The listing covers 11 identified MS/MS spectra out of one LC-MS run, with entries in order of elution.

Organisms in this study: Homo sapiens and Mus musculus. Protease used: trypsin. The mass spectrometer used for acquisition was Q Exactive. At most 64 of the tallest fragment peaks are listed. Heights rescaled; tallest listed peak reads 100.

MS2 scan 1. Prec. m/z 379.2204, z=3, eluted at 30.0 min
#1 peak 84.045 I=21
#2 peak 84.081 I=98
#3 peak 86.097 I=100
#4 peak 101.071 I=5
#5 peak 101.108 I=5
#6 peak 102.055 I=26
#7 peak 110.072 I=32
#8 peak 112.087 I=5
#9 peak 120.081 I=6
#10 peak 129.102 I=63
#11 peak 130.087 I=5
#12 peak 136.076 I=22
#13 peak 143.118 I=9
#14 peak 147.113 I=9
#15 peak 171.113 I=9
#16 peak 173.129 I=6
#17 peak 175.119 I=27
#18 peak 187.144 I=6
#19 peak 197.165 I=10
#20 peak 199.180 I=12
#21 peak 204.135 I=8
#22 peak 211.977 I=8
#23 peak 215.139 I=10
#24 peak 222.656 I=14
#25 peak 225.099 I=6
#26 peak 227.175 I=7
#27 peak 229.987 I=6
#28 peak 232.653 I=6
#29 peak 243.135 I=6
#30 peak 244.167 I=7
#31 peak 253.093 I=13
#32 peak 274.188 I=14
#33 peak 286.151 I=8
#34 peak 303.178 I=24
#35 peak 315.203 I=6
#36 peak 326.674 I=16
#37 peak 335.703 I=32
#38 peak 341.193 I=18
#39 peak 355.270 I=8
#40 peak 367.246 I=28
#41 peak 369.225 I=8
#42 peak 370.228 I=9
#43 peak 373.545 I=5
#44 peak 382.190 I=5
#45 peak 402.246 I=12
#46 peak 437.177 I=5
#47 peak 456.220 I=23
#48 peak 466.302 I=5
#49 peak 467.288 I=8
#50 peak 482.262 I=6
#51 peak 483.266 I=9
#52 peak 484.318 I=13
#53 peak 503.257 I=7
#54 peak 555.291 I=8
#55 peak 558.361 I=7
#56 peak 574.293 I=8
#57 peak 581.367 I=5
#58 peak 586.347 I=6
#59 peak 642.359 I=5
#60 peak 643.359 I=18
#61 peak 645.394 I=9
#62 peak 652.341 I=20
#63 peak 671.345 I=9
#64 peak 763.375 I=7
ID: KLLEPVDHGK
Confidence in the match: 99%
Alternatives: n/a
Chemical formula: C51H86N14O15 | Matched intensity: 54% | Cleavages seen: 7 of 9 | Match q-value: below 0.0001
Assigned peaks:
ion	m/z
imm E-H2O	84.05
imm K-NH3	84.08
imm L/I	86.10
a1	101.11
imm E	102.06
imm H	110.07
y1-H2O	129.10
y1-NH3	130.09
y1	147.11
y2	204.14
y6^2+	326.67
y3	341.19
b3	355.27
precursor-NH3^3+	373.55
y7-H2O^2+	382.19
y4	456.22
b4-H2O	466.30
b4-NH3	467.29
b4	484.32
y5	555.29
b5	581.37
y6	652.34
y7-H2O	763.38

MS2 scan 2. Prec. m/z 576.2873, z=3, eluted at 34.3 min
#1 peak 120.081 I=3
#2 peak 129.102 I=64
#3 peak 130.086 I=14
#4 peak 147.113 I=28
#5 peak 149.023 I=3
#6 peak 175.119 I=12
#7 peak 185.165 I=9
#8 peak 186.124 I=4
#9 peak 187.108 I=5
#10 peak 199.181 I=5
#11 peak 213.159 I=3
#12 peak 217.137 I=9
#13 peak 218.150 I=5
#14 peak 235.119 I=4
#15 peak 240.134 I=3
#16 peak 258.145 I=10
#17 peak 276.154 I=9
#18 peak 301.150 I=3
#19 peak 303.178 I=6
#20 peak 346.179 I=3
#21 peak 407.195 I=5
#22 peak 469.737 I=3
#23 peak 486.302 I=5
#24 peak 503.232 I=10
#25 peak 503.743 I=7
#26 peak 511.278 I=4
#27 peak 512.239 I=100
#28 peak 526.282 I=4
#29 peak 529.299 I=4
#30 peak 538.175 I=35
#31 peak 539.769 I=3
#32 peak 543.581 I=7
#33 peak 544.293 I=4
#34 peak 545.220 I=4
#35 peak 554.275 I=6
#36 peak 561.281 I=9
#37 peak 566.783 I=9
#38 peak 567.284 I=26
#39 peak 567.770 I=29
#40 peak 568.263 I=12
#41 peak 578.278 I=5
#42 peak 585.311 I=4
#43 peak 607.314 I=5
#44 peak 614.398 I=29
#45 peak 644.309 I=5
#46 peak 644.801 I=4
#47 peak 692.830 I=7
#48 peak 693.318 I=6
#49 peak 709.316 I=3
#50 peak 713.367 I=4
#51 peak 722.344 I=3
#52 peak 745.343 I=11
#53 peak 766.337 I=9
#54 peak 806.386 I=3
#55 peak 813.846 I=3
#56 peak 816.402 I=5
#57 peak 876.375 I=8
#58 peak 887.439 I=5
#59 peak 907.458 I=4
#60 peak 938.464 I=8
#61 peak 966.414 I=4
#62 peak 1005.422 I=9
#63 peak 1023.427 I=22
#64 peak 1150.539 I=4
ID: DVKPHNVMIDHEHR
Confidence in the match: 90%
Alternatives: n/a
Chemical formula: C73H115N25O22S | Matched intensity: 7% | Cleavages seen: 7 of 13 | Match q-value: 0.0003
Assigned peaks:
ion	m/z
y1	175.12
a2	187.11
b6^2+	346.18
y4	578.28
y10^2+	644.31
y11^2+	692.83
y6	806.39
y9	1150.54
Further peaks fit a co-eluting peptide: KGDEDSLMEK, 2+, precursor 576.27. Ions: y1 147.11, b2 186.12, y2 276.15, b3 301.15, y3 407.20, b5 545.22, y5 607.31, b8 876.38, b9 1005.42, y9 1023.43

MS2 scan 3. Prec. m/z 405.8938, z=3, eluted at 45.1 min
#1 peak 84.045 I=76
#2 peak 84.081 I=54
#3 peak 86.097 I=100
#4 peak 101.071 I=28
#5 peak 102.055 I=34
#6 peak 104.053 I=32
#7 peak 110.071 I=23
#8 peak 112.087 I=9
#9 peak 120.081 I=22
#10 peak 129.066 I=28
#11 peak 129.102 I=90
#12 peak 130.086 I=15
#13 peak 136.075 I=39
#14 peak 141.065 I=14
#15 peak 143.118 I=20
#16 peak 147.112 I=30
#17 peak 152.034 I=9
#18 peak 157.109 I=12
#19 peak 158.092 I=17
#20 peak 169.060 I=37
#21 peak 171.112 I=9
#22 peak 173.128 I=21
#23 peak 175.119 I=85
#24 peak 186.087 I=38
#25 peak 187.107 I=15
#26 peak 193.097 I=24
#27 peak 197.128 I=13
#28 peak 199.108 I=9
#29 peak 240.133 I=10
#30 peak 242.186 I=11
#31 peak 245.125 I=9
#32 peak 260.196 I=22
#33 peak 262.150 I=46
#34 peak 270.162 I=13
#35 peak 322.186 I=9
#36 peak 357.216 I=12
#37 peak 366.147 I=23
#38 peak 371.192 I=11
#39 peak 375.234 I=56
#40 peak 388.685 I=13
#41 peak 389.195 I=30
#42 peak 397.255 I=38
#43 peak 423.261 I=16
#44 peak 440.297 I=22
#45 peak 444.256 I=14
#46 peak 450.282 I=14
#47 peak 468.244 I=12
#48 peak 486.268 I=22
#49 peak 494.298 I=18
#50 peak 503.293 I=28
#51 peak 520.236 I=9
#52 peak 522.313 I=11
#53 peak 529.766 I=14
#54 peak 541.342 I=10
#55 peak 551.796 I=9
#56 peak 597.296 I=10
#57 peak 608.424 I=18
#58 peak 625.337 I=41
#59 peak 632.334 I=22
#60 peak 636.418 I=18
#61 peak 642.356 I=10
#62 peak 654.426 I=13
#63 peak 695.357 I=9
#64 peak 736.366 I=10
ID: LKDVQEQLSR
Confidence in the match: 99%
Alternatives: n/a
Chemical formula: C51H90N16O18 | Matched intensity: 41% | Cleavages seen: 8 of 9 | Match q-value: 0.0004 | Species: Homo sapiens
Assigned peaks:
ion	m/z
imm E-H2O	84.05
imm K-NH3	84.08
imm L/I	86.10
imm Q	101.07
imm E	102.06
imm R-NH3	112.09
y1-H2O	157.11
y1-NH3	158.09
y1	175.12
b2	242.19
y2-NH3	245.13
y2	262.15
b3	357.22
int EQL	371.19
y3	375.23
y4-NH3	486.27
y4	503.29
y9^2+	551.80
y5	632.33

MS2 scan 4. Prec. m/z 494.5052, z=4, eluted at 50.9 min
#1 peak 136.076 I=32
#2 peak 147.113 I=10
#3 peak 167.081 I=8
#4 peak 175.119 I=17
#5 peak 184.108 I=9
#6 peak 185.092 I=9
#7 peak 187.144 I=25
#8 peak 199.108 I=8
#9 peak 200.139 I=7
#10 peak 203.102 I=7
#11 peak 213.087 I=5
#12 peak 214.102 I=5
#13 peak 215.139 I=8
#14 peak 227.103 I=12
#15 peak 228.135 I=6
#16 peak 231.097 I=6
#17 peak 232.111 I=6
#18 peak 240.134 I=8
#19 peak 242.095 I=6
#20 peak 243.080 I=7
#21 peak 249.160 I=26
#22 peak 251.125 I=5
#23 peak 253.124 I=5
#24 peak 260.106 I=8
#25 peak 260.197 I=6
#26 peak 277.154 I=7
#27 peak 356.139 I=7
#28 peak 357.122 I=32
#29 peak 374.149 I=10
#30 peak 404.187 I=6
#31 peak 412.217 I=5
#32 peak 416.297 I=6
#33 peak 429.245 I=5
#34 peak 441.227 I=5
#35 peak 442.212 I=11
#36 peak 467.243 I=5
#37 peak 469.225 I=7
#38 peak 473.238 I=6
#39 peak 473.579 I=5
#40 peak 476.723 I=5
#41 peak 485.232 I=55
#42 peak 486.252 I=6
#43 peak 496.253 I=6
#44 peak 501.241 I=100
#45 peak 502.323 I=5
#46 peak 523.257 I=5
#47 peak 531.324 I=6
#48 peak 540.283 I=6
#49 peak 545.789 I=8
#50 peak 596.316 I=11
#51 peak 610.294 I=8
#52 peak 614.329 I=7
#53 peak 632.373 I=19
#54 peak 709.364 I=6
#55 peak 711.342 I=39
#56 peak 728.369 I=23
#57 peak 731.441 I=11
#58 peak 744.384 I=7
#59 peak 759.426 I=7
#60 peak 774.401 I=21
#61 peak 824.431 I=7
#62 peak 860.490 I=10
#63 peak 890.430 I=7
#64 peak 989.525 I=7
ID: EKATQPETTEEVTDLKR
Confidence in the match: 99%
Alternatives: n/a
Chemical formula: C82H139N23O33 | Matched intensity: 25% | Cleavages seen: 10 of 16 | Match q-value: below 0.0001 | Species: Homo sapiens
Assigned peaks:
ion	m/z
y1	175.12
y3-NH3^2+	200.14
b2-H2O	240.13
b4-H2O	412.22
y3	416.30
int KATQ	429.25
y12^3+	473.24
b9-NH3^2+	485.23
y4	531.32
b5-H2O	540.28
y9^2+	545.79
y10^2+	596.32
y5	632.37
y12^2+	709.36
y6	731.44
y7	860.49
y8	989.53
Further peaks fit a co-eluting peptide: QMNIPGGDR, 2+, precursor 494.24. Ions: b2 260.11, b3 374.15, y4 404.19, y5 501.24, y6 614.33, y7 728.37

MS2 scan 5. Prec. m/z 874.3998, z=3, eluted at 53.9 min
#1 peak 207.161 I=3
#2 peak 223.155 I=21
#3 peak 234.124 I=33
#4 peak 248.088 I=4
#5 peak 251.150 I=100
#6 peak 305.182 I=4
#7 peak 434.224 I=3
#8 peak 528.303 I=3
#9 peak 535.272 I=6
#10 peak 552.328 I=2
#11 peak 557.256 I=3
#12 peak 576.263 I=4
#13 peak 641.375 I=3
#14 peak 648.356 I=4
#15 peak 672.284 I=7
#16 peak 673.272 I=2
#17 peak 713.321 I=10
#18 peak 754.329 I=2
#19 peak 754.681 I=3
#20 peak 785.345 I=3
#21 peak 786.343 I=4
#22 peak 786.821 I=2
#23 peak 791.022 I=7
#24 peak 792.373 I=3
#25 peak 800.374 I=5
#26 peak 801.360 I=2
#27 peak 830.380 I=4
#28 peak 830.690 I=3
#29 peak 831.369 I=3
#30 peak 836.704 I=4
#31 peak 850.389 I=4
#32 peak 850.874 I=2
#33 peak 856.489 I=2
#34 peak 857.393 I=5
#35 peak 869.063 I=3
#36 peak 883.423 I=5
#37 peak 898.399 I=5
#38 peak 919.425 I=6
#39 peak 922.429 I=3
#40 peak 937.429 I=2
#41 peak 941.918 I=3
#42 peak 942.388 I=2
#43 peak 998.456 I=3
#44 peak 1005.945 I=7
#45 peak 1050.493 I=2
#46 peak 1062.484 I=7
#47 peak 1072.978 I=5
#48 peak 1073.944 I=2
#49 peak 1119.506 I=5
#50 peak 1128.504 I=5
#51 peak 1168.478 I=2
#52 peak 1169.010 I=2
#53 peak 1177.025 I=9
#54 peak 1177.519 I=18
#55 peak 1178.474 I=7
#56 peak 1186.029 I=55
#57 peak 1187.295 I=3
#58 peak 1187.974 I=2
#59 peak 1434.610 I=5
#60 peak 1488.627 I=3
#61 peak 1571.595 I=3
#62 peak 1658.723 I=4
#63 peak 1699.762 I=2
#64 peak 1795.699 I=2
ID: LHPESKDDKHGSYEDAVHSGALND
Confidence in the match: 90%
Alternatives: n/a
Chemical formula: C110H165N33O42 | Matched intensity: 61% | Cleavages seen: 11 of 23 | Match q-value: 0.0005 | Species: Homo sapiens
Assigned peaks:
ion	m/z
a2	223.16
y2	248.09
b2	251.15
int PESKD	557.26
y6	576.26
int PESKDD	672.28
y7	713.32
y15^2+	786.34
y22^3+	791.02
y23^3+	836.70
y16^2+	850.39
y9	883.42
b8	922.43
y10	998.46
y20^2+	1072.98
y21-H2O^2+	1128.50
y22-H2O^2+	1177.03
y22-NH3^2+	1177.52
y22^2+	1186.03
y14	1434.61
y16	1699.76

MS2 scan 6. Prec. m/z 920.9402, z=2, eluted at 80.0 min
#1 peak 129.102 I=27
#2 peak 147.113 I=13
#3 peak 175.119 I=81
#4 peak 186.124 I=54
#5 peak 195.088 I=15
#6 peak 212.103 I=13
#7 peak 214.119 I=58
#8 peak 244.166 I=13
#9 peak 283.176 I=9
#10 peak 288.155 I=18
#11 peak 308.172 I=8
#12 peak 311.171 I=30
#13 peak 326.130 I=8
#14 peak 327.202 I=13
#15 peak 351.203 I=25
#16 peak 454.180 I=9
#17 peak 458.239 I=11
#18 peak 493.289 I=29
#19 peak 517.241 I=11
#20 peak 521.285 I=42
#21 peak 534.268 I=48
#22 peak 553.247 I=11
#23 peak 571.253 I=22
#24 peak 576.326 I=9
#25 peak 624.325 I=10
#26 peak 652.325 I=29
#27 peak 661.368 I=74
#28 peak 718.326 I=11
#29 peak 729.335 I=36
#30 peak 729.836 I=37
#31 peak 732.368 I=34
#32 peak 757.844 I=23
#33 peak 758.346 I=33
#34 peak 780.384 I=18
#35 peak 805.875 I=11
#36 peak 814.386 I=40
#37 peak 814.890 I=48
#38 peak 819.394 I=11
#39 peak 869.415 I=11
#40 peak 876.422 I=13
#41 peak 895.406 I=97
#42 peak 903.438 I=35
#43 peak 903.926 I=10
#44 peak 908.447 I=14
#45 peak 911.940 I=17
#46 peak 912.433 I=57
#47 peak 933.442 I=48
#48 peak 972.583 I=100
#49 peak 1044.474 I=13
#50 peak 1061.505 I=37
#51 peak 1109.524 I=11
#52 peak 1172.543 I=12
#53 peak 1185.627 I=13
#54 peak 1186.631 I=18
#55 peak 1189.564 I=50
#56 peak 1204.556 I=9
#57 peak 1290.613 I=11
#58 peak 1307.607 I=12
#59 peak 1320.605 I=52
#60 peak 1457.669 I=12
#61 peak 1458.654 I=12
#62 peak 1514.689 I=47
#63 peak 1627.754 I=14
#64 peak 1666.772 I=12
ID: NVLGHMQQGGSPTPFDR
Confidence in the match: 99%
Alternatives: n/a
Chemical formula: C78H121N25O25S | Matched intensity: 64% | Cleavages seen: 12 of 16 | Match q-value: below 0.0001
Assigned peaks:
ion	m/z
y1	175.12
a2	186.12
int GH	195.09
b2	214.12
int LGH	308.17
int GHM	326.13
b3	327.20
a5	493.29
y4-NH3	517.24
b5	521.29
y4	534.27
b6	652.33
y13^2+	729.34
y13^2+ iso1	729.84
y6	732.37
y14^2+	757.84
y14^2+ iso1	758.35
b7	780.38
y15-NH3^2+	805.88
y15^2+	814.39
y15^2+ iso1	814.89
y7	819.39
y8	876.42
b8	908.45
precursor-H2O^2+	911.94
precursor-NH3^2+	912.43
y9	933.44
y10-NH3	1044.47
y10	1061.51
b11	1109.52
y11-NH3	1172.54
y11	1189.56
b13	1307.61
y12	1320.61
y13	1457.67
y14	1514.69
y15	1627.75
b16	1666.77

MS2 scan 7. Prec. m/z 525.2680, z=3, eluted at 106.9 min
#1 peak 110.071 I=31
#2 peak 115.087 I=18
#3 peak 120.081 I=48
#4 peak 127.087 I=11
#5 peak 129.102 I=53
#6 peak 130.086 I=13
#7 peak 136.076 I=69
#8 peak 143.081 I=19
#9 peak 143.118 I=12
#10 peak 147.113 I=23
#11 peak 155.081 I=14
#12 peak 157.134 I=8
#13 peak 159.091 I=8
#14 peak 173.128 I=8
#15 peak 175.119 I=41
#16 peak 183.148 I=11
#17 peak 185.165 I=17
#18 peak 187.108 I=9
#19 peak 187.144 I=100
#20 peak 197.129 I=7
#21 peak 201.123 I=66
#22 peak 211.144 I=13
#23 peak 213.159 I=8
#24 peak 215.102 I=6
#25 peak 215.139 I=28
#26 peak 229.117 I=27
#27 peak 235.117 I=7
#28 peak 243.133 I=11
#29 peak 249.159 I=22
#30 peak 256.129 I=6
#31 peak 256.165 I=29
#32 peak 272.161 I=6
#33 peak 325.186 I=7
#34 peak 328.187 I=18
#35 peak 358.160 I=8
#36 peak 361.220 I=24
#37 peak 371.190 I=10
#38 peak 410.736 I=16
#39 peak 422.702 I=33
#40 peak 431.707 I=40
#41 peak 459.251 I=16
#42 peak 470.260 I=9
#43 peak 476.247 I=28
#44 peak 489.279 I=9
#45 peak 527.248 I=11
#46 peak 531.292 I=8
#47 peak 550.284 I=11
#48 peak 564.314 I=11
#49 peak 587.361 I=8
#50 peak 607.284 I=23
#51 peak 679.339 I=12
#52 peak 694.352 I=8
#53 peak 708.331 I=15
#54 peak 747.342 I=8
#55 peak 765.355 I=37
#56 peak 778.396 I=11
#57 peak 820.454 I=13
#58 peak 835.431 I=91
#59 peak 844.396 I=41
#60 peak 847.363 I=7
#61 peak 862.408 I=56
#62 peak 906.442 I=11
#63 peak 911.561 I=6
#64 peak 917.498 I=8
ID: AALVDLEPGTMDSVR
Confidence in the match: 99%
Alternatives: n/a
Chemical formula: C66H112N18O24S | Matched intensity: 33% | Cleavages seen: 10 of 14 | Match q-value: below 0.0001
Assigned peaks:
ion	m/z
a2	115.09
b2	143.08
y1	175.12
int PGT	256.13
b3	256.17
int LVD	328.19
int DLE	358.16
y3	361.22
y8-H2O^2+	422.70
y8^2+	431.71
b5	470.26
y4	476.25
y5	607.28
y6	708.33
y7-H2O	747.34
y7	765.36
y8-H2O	844.40
y8	862.41

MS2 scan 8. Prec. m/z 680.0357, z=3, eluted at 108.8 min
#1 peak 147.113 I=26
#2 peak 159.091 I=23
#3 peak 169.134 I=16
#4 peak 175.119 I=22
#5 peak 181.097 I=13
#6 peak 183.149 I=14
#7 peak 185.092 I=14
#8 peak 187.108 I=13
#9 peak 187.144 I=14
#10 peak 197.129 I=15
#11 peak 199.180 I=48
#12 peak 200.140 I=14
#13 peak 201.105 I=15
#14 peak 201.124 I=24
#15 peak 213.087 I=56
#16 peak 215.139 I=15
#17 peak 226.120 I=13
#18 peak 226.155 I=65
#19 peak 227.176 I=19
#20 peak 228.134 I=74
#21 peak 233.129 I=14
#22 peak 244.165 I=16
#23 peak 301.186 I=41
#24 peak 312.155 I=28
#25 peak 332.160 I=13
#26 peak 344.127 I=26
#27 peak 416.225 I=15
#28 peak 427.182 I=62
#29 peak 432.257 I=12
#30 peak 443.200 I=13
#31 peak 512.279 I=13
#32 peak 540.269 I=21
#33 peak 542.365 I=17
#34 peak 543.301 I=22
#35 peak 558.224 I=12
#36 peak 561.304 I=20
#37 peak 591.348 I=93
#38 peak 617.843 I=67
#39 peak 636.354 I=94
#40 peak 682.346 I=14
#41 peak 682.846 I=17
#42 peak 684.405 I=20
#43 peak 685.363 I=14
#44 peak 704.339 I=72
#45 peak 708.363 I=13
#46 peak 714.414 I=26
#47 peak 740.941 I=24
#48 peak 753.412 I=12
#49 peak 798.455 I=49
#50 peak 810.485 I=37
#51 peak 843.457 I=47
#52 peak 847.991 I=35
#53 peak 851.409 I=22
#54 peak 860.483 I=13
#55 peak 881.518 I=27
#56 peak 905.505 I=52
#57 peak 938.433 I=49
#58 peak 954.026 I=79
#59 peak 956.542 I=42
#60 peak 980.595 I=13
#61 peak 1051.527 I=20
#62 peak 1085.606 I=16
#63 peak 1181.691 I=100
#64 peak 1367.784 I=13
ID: MPDVDISVPKIEGDLKGPK
Confidence in the match: 99%
Alternatives: n/a
Chemical formula: C90H152N22O29S | Matched intensity: 61% | Cleavages seen: 14 of 18 | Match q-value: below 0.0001 | Species: Homo sapiens
Assigned peaks:
ion	m/z
y1	147.11
int VP-CO	169.13
int PD-CO	185.09
int SV	187.11
int VP	197.13
a2	201.11
int IS	201.12
int PD	213.09
y2-H2O	226.16
y2	244.17
y3	301.19
int PDV	312.16
b3	344.13
int PDVD	427.18
b4	443.20
int PDVDI	540.27
y5	542.37
b5	558.22
y11^2+	591.35
y18^3+	636.35
b13-H2O^2+	682.35
b13-NH3^2+	682.85
y13^2+	684.41
y7	714.41
y14^2+	740.94
y15^2+	798.46
y8	843.46
y16^2+	847.99
y17^2+	905.51
y18^2+	954.03
y9	956.54
y11	1181.69
y13	1367.78

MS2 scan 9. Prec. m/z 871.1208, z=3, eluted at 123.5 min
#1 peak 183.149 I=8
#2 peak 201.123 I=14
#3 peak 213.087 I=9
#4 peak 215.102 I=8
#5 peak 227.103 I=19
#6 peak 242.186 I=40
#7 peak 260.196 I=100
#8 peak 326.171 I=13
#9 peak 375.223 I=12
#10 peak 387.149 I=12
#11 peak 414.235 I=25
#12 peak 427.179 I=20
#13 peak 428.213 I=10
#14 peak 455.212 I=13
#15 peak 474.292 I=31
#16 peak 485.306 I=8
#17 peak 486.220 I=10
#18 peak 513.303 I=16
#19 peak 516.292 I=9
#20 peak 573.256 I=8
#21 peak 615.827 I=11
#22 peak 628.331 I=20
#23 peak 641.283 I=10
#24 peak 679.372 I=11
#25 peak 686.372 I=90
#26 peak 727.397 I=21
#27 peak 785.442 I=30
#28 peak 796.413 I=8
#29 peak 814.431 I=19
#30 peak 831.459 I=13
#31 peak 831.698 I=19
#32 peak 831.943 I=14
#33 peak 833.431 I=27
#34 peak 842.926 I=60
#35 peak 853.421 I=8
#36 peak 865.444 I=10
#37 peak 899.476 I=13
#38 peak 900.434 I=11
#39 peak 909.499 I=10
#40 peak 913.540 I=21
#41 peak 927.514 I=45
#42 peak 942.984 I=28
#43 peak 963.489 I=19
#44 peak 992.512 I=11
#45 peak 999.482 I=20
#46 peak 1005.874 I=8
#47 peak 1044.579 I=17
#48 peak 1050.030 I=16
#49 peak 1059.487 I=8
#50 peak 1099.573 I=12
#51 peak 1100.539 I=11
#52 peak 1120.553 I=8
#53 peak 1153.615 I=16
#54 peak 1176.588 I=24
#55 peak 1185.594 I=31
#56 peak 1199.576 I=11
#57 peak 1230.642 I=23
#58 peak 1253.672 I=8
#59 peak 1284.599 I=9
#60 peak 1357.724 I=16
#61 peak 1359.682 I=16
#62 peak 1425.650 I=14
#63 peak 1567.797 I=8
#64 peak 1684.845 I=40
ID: LKGDVDVSLPEVEGEMKVPDVDIK
Confidence in the match: 99%
Alternatives: n/a
Chemical formula: C114H191N27O40S | Matched intensity: 80% | Cleavages seen: 18 of 23 | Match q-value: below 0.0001 | Species: Homo sapiens
Assigned peaks:
ion	m/z
int SL	201.12
int PD	213.09
int DV	215.10
int PE	227.10
b2	242.19
y2	260.20
int PEV	326.17
y3	375.22
int GDVD	387.15
b4	414.24
int PEVE	455.21
y4	474.29
a5	485.31
b5	513.30
y11^2+	615.83
b6	628.33
int PEVEGE	641.28
y6	686.37
b7	727.40
y7	785.44
b8-H2O	796.41
b8	814.43
y23^3+	833.43
y15^2+	842.93
precursor-NH3^3+	865.44
y16^2+	899.48
b9-H2O	909.50
y8	913.54
b9	927.51
y17^2+	942.98
b18^2+	963.49
y18^2+	992.51
y9	1044.58
y19^2+	1050.03
y20^2+	1099.57
b11	1153.62
b22^2+	1176.59
y22^2+	1185.59
y11	1230.64
y12	1359.68
b15	1567.80
y15	1684.85

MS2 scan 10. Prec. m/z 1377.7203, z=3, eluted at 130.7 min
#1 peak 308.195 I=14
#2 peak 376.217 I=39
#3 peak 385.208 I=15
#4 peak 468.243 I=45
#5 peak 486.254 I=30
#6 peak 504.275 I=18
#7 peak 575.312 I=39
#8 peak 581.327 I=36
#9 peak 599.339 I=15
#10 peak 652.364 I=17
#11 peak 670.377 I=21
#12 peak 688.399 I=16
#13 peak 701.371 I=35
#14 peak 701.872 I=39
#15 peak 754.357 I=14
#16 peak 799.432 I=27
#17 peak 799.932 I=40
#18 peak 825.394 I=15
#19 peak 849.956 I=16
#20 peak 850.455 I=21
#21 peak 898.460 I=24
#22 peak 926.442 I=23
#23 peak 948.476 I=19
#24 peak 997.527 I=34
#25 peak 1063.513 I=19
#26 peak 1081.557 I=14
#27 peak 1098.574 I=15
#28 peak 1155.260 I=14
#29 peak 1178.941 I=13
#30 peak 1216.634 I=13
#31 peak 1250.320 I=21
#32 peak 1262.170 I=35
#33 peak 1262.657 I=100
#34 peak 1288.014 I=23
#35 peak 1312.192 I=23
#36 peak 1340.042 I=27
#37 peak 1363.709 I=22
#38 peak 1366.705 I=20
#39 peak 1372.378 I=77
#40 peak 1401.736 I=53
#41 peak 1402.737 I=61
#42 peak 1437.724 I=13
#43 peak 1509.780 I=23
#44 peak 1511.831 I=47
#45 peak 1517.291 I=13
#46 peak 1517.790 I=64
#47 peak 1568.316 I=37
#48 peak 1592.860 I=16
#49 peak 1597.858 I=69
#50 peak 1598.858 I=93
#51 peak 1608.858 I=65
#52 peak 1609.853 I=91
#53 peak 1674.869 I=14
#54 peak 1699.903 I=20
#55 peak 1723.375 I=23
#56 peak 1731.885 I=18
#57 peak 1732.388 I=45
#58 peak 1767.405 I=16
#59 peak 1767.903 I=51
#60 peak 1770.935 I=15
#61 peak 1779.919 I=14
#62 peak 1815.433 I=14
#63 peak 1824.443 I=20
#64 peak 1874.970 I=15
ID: DGVLTLANNVTPAKDVPPLSETEATPVPIKDMEIAQTQK
Confidence in the match: 90%
Alternatives: n/a
Chemical formula: C180H300N46O62S | Matched intensity: 55% | Cleavages seen: 18 of 38 | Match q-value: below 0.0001 | Species: Homo sapiens
Assigned peaks:
ion	m/z
int PPL	308.20
y3	376.22
b4	385.21
b5-H2O	468.24
b5	486.25
y4	504.28
y5	575.31
b6-H2O	581.33
b6	599.34
b7-H2O	652.36
b7	670.38
y6	688.40
y12^2+	701.37
y12^2+ iso1	701.87
y14^2+	799.43
y14^2+ iso1	799.93
y15^2+	849.96
y15^2+ iso1	850.46
b9	898.46
y8	948.48
b10	997.53
y9	1063.51
b11-NH3	1081.56
b11	1098.57
y12	1401.74
y12 iso1	1402.74
b15	1509.78
y28^2+	1517.29
y14	1597.86
y14 iso1	1598.86
b16	1608.86
b16 iso1	1609.85

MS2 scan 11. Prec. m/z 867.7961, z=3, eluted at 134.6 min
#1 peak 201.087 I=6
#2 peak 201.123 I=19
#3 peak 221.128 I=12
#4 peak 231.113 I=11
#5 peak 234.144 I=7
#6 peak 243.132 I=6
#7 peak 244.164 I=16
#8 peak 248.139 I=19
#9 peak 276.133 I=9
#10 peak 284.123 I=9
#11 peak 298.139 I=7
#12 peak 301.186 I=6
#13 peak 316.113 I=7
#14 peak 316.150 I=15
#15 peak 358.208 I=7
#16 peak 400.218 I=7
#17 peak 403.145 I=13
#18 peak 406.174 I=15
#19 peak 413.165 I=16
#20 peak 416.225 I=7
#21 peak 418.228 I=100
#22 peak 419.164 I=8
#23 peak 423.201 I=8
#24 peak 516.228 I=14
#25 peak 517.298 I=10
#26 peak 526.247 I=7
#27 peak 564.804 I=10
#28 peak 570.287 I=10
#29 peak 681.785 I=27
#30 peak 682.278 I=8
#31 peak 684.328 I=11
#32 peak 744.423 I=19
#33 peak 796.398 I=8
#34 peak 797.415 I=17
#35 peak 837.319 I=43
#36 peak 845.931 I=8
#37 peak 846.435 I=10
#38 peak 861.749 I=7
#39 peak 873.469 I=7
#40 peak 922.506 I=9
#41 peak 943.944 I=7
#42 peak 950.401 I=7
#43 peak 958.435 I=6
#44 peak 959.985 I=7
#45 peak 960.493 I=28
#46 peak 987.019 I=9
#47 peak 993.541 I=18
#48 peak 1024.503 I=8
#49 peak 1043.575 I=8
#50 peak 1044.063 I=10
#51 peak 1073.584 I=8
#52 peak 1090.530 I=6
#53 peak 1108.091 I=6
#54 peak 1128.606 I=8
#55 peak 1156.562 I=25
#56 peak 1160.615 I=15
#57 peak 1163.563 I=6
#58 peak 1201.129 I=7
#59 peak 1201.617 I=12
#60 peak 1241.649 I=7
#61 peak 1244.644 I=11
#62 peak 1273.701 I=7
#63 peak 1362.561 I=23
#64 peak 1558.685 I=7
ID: ISDAELEAELEKLSLSEGGLVPSSK
Confidence in the match: 90%
Alternatives: n/a
Chemical formula: C112H189N27O43 | Matched intensity: 42% | Cleavages seen: 17 of 24 | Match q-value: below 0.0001 | Species: Homo sapiens
Assigned peaks:
ion	m/z
b2	201.12
y2	234.14
b3-H2O	298.14
int DAE	316.11
b3	316.15
y4-H2O	400.22
int SDAE	403.15
y4	418.23
b5	516.23
y5	517.30
y8	744.42
y9	873.47
y18^2+	922.51
b9	958.44
y10	960.49
y19^2+	987.02
y20^2+	1043.58
y11	1073.58
y21^2+	1108.09
y12	1160.62
y23^2+	1201.13
y24^2+	1244.64
y13	1273.70